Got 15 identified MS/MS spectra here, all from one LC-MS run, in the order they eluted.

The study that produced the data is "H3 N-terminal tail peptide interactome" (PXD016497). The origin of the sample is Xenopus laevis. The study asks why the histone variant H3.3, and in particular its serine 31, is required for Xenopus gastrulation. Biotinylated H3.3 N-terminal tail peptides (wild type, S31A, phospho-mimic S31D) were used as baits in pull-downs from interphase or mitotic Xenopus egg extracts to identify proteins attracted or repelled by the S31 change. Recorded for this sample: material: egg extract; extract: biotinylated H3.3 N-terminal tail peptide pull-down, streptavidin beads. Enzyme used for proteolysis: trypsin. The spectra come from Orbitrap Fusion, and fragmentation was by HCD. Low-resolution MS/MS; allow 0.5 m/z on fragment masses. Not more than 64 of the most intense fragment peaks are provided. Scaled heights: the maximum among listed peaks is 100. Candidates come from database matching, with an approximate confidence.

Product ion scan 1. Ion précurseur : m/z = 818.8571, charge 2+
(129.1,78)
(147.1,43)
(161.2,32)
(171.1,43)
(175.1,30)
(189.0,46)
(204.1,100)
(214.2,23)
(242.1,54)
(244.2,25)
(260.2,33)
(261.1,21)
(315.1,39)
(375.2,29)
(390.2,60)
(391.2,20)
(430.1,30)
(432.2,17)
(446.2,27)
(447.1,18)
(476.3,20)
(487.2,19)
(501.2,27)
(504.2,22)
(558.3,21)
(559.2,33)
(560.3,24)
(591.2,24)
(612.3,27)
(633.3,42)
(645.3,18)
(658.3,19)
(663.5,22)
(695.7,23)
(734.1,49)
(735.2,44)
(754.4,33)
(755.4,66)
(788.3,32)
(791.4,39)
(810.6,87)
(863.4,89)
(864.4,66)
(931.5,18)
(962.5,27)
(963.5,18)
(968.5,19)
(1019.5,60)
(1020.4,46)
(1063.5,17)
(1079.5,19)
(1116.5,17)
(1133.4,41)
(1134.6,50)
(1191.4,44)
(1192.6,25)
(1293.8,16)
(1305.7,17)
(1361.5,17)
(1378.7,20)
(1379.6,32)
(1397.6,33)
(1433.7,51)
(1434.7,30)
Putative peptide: TSADENGVETNEWGK
Estimated confidence: 0.99
Other candidates: -
Calculated mass: 1635.7013 Da
Share of listed intensity explained: 48%
Backbone bonds with an ion: 11 of 14
Identified fragments:
mz,ion
147.1,y1
204.1,y2
390.2,y3
633.3,y5
863.4,y7
432.2,y7++
962.5,y8
1019.5,y9
1133.4,y10
189.0,b2
260.2,b3
375.2,b4
504.2,b5
1433.7,b13
129.1,y1-H2O
1116.5,y10-NH3
558.3,y10-H2O++
171.1,b2-H2O
242.1,b3-H2O
658.3,b7-NH3
161.2,a2
501.2,y4-H2O or y9-H2O++
391.2,y3 isotope
963.5,y8 isotope
1020.4,y9 isotope
1434.7,b13 isotope

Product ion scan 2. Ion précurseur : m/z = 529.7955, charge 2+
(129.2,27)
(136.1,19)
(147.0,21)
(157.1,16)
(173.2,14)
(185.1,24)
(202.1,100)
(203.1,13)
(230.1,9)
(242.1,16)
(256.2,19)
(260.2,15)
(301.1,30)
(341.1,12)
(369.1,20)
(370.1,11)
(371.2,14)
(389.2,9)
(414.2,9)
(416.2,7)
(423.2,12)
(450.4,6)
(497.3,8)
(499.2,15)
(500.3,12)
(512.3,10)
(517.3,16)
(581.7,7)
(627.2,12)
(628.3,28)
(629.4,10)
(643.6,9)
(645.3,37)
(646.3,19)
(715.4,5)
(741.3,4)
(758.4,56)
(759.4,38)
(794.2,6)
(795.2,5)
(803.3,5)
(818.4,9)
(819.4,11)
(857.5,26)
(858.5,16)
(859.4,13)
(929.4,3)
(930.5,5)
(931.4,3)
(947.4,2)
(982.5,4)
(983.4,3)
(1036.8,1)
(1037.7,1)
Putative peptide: SNVLQQELK
Estimated confidence: 0.99
Other candidates: -
Calculated mass: 1057.5768 Da
Share of listed intensity explained: 60%
Backbone bonds with an ion: 7 of 8
Identified fragments:
mz,ion
147.0,y1
260.2,y2
389.2,y3
517.3,y4
645.3,y5
758.4,y6
857.5,y7
202.1,b2
301.1,b3
414.2,b4
129.2,y1-H2O
242.1,y2-H2O
371.2,y3-H2O
499.2,y4-H2O
628.3,y5-NH3
741.3,y6-NH3
185.1,b2-NH3
629.4,y5-NH3 isotope
646.3,y5 isotope
858.5,y7 isotope

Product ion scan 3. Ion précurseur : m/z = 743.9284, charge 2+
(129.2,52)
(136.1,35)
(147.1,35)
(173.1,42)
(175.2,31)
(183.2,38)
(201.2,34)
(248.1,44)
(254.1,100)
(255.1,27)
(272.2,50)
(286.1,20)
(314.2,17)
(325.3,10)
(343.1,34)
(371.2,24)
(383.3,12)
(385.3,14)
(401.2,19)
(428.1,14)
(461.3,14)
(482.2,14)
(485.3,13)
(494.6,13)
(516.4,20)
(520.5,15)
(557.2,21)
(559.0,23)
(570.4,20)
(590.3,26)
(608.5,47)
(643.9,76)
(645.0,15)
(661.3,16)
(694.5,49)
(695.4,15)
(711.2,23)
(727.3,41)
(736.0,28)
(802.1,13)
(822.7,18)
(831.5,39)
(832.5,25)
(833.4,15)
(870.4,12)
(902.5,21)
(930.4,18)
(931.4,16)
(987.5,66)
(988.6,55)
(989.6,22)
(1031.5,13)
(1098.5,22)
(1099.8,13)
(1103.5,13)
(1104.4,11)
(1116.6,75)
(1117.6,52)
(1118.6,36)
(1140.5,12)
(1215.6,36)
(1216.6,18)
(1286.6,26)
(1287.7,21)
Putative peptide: VTAVEGVLKENVTK
Estimated confidence: 0.99
Other candidates: -
Calculated mass: 1485.8403 Da
Share of listed intensity explained: 59%
Backbone bonds with an ion: 12 of 13
Identified fragments:
mz,ion
147.1,y1
248.1,y2
461.3,y4
590.3,y5
831.5,y7
930.4,y8
987.5,y9
1116.6,y10
559.0,y10++
1215.6,y11
608.5,y11++
1286.6,y12
643.9,y12++
694.5,y13++
201.2,b2
272.2,b3
371.2,b4
557.2,b6
1140.5,b11
129.2,y1-H2O
183.2,b2-H2O
254.1,b3-H2O
482.2,b5-H2O
173.1,a2
832.5,y7 isotope
1117.6,y10 isotope
1216.6,y11 isotope
1287.7,y12 isotope

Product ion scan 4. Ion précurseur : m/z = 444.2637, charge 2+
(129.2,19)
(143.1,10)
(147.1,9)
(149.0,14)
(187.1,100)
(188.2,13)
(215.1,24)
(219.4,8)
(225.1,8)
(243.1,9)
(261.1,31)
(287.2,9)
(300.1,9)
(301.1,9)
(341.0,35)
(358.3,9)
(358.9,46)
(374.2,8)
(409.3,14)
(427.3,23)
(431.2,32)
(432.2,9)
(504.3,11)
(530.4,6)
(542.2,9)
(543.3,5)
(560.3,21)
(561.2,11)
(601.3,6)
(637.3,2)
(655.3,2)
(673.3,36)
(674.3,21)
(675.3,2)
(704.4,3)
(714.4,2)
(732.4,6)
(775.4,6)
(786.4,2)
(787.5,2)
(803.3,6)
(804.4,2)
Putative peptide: TLIEGLGGK
Estimated confidence: 0.99
Other candidates: -
Calculated mass: 886.5124 Da
Share of listed intensity explained: 56%
Backbone bonds with an ion: 7 of 8
Identified fragments:
mz,ion
147.1,y1
261.1,y3
374.2,y4
431.2,y5
560.3,y6
673.3,y7
786.4,y8
215.1,b2
129.2,y1-H2O
243.1,y3-H2O
542.2,y6-H2O
655.3,y7-H2O
187.1,a2
300.1,a3
432.2,y5 isotope
674.3,y7 isotope

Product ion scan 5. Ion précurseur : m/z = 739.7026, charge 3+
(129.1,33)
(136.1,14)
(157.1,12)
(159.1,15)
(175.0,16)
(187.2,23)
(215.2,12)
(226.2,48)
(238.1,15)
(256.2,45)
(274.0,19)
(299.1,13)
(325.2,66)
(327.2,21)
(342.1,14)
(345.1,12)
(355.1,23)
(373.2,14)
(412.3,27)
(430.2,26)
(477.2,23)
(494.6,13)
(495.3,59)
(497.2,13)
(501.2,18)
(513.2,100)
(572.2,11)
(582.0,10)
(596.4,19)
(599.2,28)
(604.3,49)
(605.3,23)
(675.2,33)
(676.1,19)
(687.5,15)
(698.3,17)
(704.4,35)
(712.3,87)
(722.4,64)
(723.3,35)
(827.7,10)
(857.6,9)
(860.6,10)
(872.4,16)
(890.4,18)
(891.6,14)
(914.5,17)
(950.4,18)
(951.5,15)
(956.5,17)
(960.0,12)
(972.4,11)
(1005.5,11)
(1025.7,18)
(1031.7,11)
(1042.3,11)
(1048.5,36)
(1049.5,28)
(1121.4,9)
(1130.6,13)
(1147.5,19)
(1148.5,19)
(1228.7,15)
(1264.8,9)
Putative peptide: VSSVPSNSNVVVGTTNACAPSAR
Estimated confidence: 0.99
Other candidates: -
Calculated mass: 2216.0855 Da
Share of listed intensity explained: 33%
Backbone bonds with an ion: 12 of 22
Identified fragments:
mz,ion
175.0,y1
430.2,y4
501.2,y5
604.3,y6
675.2,y7
890.4,y9
1048.5,y11
1147.5,y12
972.4,y20++
187.2,b2
274.0,b3
373.2,b4
872.4,b9
157.1,y1-H2O
412.3,y4-H2O
1130.6,y12-NH3
256.2,b3-H2O
355.1,b4-H2O
159.1,a2
605.3,y6 isotope
676.1,y7 isotope
1049.5,y11 isotope

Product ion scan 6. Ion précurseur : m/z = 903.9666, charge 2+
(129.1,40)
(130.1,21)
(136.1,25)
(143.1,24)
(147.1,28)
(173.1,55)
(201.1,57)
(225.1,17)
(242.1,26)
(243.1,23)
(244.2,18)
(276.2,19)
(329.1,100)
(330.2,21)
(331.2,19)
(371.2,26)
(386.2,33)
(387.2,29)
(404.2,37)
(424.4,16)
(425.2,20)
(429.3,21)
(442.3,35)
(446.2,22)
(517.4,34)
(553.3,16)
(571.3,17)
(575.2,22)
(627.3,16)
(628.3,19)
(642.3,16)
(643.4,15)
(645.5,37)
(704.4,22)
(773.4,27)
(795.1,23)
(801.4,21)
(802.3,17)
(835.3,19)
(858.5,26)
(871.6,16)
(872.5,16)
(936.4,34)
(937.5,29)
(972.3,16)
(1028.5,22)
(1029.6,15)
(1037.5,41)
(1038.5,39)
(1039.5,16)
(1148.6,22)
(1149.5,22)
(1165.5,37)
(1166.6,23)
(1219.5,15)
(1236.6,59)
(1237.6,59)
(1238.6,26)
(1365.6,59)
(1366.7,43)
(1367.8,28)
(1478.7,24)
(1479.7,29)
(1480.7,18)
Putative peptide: SLQLEAQTYQQIQEK
Estimated confidence: 0.99
Other candidates: -
Calculated mass: 1805.9159 Da
Share of listed intensity explained: 57%
Backbone bonds with an ion: 13 of 14
Identified fragments:
mz,ion
147.1,y1
276.2,y2
404.2,y3
517.4,y4
645.5,y5
773.4,y6
936.4,y7
1037.5,y8
1165.5,y9
1236.6,y10
1365.6,y11
1478.7,y12
201.1,b2
329.1,b3
442.3,b4
571.3,b5
642.3,b6
129.1,y1-H2O
386.2,y3-H2O
627.3,y5-H2O
628.3,y5-NH3
1148.6,y9-NH3
795.1,y13-H2O++
424.4,b4-H2O
425.2,b4-NH3
553.3,b5-H2O
173.1,a2
136.1,imm. Y
1166.6,y9 isotope
1366.7,y11 isotope

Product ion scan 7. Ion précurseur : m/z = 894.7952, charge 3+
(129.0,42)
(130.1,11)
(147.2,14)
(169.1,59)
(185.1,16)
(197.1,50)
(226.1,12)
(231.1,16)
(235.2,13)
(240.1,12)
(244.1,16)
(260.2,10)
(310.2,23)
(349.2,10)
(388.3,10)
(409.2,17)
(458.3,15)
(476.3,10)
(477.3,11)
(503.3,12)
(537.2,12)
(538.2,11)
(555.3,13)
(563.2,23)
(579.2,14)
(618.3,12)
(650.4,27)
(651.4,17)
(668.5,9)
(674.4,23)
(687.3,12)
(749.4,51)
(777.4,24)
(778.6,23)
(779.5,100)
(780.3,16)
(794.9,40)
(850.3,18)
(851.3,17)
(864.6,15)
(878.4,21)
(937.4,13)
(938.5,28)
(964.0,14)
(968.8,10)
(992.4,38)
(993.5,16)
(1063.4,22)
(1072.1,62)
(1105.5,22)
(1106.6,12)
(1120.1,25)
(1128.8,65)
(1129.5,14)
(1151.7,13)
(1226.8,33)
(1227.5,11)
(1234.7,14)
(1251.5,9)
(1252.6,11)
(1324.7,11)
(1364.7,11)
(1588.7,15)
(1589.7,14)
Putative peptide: ETPVISEKPLPQEELNTTLSAEEK
Estimated confidence: 0.99
Other candidates: -
Calculated mass: 2681.3647 Da
Share of listed intensity explained: 38%
Backbone bonds with an ion: 13 of 23
Identified fragments:
mz,ion
147.2,y1
476.3,y4
563.2,y5
777.4,y7
878.4,y8
992.4,y9
1105.5,y10
1234.7,y11
1588.7,y14
794.9,y14++
964.0,y17++
1072.1,y19++
1128.8,y20++
1226.8,y22++
231.1,b2
129.0,y1-H2O
409.2,b4-H2O
993.5,y9 isotope
1106.6,y10 isotope
1589.7,y14 isotope

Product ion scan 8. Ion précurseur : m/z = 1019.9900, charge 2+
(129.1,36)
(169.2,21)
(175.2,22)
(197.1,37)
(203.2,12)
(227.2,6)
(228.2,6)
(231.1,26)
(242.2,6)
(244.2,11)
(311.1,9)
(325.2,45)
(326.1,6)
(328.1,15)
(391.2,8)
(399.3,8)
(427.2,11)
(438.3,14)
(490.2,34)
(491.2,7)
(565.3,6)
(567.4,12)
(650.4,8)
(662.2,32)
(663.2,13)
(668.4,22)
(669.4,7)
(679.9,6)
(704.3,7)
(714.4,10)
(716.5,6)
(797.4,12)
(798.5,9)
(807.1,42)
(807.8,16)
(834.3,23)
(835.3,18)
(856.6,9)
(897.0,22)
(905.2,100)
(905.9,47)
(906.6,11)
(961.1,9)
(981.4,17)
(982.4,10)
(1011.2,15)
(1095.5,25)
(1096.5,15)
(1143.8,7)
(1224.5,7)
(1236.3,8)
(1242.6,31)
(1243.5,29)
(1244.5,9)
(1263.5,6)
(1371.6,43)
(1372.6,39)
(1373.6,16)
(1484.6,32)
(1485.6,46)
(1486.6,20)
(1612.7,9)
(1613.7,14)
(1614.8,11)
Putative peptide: TEPVKLEFNFGDGDVSER
Estimated confidence: 0.99
Other candidates: -
Calculated mass: 2037.9643 Da
Share of listed intensity explained: 57%
Backbone bonds with an ion: 13 of 17
Identified fragments:
mz,ion
175.2,y1
391.2,y3
490.2,y4
662.2,y6
834.3,y8
981.4,y9
1095.5,y10
1242.6,y11
1371.6,y12
1484.6,y13
1612.7,y14
807.1,y14++
856.6,y15++
905.2,y16++
231.1,b2
328.1,b3
427.2,b4
668.4,b6
797.4,b7
1224.5,y11-H2O
311.1,b3-NH3
650.4,b6-H2O
203.2,a2
399.3,a4
1011.2,parent-H2O++
663.2,y6 isotope
669.4,b6 isotope
982.4,y9 isotope
1096.5,y10 isotope
1243.5,y11 isotope
1372.6,y12 isotope

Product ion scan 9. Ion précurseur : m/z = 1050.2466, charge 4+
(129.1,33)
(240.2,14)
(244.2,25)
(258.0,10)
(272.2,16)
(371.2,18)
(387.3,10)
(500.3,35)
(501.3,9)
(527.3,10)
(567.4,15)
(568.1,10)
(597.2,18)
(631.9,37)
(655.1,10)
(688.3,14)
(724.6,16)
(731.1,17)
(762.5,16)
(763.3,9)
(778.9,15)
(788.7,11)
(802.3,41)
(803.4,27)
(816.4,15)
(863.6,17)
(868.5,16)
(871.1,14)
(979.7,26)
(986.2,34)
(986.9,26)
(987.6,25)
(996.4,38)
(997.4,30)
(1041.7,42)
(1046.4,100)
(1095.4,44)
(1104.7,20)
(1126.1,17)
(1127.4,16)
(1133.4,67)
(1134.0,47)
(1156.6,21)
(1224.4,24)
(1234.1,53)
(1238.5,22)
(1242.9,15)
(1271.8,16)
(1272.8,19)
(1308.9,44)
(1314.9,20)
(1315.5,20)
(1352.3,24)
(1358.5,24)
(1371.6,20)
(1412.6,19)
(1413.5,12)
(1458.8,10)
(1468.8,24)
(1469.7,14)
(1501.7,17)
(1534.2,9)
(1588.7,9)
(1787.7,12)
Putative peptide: KEENTEAPPHELTEEEKQQILHSEEFVSFFDHSTR
Estimated confidence: 0.99
Other candidates: -
Calculated mass: 4196.9563 Da
Share of listed intensity explained: 41%
Backbone bonds with an ion: 12 of 34
Identified fragments:
mz,ion
500.3,y4
762.5,y6
1095.4,y9
1371.6,y11
1412.6,y23++
1468.8,y24++
979.7,y24+++
1156.6,y29+++
258.0,b2
387.3,b3
731.1,b6
802.3,b7
1133.4,b10
567.4,b10++
631.9,b11++
688.3,b12++
986.2,b25+++
1234.1,b31+++
597.2,y5-H2O
240.2,b2-H2O
1358.5,b12-NH3
1588.7,b14-NH3
996.4,y8 or b9

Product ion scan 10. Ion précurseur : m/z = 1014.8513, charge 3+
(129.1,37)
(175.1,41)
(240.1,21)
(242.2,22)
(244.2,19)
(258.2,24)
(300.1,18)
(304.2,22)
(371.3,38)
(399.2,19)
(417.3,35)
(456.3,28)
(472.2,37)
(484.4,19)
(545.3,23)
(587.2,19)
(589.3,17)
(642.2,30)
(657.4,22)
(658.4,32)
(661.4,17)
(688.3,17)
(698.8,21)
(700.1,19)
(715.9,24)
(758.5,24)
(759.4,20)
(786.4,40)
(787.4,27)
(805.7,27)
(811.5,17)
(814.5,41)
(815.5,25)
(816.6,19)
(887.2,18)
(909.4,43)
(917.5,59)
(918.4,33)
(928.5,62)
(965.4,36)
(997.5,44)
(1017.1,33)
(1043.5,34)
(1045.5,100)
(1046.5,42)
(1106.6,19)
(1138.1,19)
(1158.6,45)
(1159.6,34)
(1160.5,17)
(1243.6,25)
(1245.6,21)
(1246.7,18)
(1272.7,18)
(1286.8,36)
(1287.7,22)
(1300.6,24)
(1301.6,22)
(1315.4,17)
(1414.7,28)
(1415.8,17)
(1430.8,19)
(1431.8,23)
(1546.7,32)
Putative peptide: RSTGGQLNSSGPSASQLQQLQMQLQLER
Estimated confidence: 0.99
Other candidates: -
Calculated mass: 3041.5312 Da
Share of listed intensity explained: 44%
Backbone bonds with an ion: 15 of 27
Identified fragments:
mz,ion
175.1,y1
304.2,y2
417.3,y3
545.3,y4
658.4,y5
786.4,y6
917.5,y7
1158.6,y9
1286.8,y10
1414.7,y11
244.2,b2
587.2,b6
814.5,b8
1300.6,b14
758.5,b16++
399.2,y3-H2O
129.1,a1
1045.5,y8 or b11
815.5,b8 isotope
918.4,y7 isotope
1159.6,y9 isotope
1287.7,y10 isotope
1301.6,b14 isotope
1415.8,y11 isotope

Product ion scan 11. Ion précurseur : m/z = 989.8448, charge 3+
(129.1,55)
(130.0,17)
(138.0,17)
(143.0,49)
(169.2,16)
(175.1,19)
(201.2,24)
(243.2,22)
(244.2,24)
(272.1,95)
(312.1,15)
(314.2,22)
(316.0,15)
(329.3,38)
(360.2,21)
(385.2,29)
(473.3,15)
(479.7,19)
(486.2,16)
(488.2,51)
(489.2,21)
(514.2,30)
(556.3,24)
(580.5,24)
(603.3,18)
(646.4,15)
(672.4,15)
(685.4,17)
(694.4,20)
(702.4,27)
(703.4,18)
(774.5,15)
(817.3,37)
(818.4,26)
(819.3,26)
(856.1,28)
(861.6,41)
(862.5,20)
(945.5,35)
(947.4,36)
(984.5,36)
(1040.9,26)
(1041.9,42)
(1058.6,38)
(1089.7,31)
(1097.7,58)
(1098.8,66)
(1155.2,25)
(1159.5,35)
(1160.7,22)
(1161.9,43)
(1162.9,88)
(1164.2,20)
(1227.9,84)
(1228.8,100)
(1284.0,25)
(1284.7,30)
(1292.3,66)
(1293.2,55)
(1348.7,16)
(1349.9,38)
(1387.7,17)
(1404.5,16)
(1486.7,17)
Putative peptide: AAELEMELNEHTLVIDTLKDVDQGRK
Estimated confidence: 0.99
Other candidates: -
Calculated mass: 2966.5019 Da
Share of listed intensity explained: 48%
Backbone bonds with an ion: 17 of 25
Organism: Xenopus laevis
Identified fragments:
mz,ion
360.2,y3
488.2,y4
603.3,y5
702.4,y6
817.3,y7
945.5,y8
473.3,y8++
1058.6,y9
1159.5,y10
580.5,y10++
1387.7,y12
1486.7,y13
1040.9,y18++
1097.7,y19++
1161.9,y20++
1227.9,y21++
1292.3,y22++
1348.7,y23++
143.0,b2
272.1,b3
385.2,b4
514.2,b5
129.1,y1-H2O
244.2,a3
486.2,a5
694.4,y12++ or y18+++
489.2,y4 isotope
1160.7,y10 isotope

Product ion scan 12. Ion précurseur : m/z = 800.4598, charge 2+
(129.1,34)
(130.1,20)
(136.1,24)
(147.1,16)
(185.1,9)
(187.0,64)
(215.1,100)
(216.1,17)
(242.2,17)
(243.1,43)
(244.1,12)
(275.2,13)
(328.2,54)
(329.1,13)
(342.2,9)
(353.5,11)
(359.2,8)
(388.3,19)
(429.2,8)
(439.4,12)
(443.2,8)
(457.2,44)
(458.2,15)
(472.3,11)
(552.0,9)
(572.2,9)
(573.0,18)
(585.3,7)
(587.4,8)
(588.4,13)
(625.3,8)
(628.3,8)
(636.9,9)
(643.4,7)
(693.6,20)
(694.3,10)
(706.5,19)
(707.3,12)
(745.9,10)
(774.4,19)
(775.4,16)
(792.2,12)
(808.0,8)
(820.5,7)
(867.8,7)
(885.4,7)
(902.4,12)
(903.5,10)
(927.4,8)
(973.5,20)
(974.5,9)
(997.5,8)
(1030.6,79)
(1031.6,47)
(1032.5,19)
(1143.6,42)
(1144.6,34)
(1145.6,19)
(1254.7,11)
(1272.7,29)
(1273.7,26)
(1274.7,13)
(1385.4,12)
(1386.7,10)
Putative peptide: DVLEIGAQWSILKK
Estimated confidence: 0.99
Other candidates: -
Calculated mass: 1598.9032 Da
Share of listed intensity explained: 60%
Backbone bonds with an ion: 11 of 13
Identified fragments:
mz,ion
147.1,y1
275.2,y2
388.3,y3
588.4,y5
774.4,y6
902.4,y7
973.5,y8
1030.6,y9
1143.6,y10
1272.7,y11
636.9,y11++
693.6,y12++
215.1,b2
328.2,b3
457.2,b4
129.1,y1-H2O
885.4,y7-NH3
1254.7,y11-H2O
187.0,a2
429.2,a4
458.2,b4 isotope
974.5,y8 isotope
1031.6,y9 isotope
1144.6,y10 isotope
1273.7,y11 isotope

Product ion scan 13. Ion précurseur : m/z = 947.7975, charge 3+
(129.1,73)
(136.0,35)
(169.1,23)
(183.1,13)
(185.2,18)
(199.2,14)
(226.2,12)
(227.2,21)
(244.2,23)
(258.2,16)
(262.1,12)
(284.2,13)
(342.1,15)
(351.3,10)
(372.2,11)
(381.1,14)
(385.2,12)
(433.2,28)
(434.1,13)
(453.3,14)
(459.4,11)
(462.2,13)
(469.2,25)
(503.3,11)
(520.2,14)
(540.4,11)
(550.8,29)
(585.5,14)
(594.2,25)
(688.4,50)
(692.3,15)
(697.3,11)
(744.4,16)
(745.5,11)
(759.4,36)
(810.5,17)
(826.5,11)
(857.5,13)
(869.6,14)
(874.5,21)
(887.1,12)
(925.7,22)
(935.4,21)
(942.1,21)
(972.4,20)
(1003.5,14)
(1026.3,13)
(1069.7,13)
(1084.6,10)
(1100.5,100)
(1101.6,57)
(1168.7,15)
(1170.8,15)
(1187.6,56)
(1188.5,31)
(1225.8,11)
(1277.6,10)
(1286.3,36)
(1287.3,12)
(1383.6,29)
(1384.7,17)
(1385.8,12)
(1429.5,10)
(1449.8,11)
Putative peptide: SLGTGAPIIESPYGDPVSPEDAPESISR
Estimated confidence: 0.99
Other candidates: -
Calculated mass: 2840.3716 Da
Share of listed intensity explained: 49%
Backbone bonds with an ion: 12 of 27
Identified fragments:
mz,ion
262.1,y2
462.2,y4
688.4,y6
759.4,y7
874.5,y8
1003.5,y9
1100.5,y10
550.8,y10++
1187.6,y11
594.2,y11++
1383.6,y13
258.2,b3
697.3,b8
810.5,b9
183.1,b2-H2O
469.2,b6-H2O
244.2,y2-H2O or b6++
942.1,parent-H2O+++
136.0,imm. Y
1101.6,y10 isotope
1188.5,y11 isotope
1384.7,y13 isotope

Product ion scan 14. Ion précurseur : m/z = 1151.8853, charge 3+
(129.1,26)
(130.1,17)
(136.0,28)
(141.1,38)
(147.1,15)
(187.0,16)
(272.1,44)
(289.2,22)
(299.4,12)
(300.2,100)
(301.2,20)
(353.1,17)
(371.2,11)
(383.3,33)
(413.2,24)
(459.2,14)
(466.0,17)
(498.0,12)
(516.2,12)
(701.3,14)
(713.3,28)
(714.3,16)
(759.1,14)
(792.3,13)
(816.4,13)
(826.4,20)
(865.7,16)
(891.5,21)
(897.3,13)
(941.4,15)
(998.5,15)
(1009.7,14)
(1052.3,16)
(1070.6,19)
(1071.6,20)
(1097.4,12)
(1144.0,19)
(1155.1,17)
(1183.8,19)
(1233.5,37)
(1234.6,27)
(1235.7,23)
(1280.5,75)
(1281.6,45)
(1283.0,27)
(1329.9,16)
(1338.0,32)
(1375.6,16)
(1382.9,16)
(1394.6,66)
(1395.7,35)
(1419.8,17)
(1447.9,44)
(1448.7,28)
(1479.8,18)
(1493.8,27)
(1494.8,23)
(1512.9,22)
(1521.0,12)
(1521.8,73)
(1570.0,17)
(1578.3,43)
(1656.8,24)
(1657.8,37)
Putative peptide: LWLFGYDEQRQPLTVENMYEDISQDHVK
Estimated confidence: 0.99
Other candidates: -
Calculated mass: 3452.6347 Da
Share of listed intensity explained: 40%
Backbone bonds with an ion: 13 of 27
Identified fragments:
mz,ion
147.1,y1
383.3,y3
713.3,y6
826.4,y7
941.4,y8
1070.6,y9
1233.5,y10
1009.7,y17++
1280.5,y21++
1338.0,y22++
1447.9,y24++
1521.0,y25++
300.2,b2
413.2,b3
129.1,y1-H2O
1183.8,b19-H2O++
272.1,a2
1052.3,y26+++ or y9-H2O
136.0,imm. Y
714.3,y6 isotope
1234.6,y10 isotope

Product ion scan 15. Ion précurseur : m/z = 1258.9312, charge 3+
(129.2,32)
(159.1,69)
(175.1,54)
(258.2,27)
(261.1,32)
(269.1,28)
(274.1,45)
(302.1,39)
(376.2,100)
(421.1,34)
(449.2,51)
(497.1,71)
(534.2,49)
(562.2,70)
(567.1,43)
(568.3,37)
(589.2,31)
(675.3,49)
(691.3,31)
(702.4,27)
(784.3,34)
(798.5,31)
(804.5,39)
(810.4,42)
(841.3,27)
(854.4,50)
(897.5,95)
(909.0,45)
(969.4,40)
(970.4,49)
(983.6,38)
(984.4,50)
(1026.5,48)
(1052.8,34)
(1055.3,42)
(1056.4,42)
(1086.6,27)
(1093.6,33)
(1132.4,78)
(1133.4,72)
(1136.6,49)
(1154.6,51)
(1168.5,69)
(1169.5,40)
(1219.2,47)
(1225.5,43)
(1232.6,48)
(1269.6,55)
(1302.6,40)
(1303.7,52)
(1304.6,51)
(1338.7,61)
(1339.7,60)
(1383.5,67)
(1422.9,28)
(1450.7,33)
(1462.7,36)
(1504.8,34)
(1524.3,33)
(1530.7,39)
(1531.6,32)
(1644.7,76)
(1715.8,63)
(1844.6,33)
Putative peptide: VEMEDAHTAAIGLPNGLDAWSFFAVYDGHAGSQVAK
Estimated confidence: 0.90
Other candidates: -
Calculated mass: 3773.7784 Da
Share of listed intensity explained: 27%
Backbone bonds with an ion: 11 of 35
Identified fragments:
mz,ion
589.2,y6
854.4,y9
969.4,y10
1132.4,y11
1302.6,y13
1219.2,y23++
675.3,b6
984.4,b9
1055.3,b10
1168.5,b11
1225.5,b12
1338.7,b13
1422.9,y28-H2O++
159.1,imm. W
1169.5,b11 isotope
1339.7,b13 isotope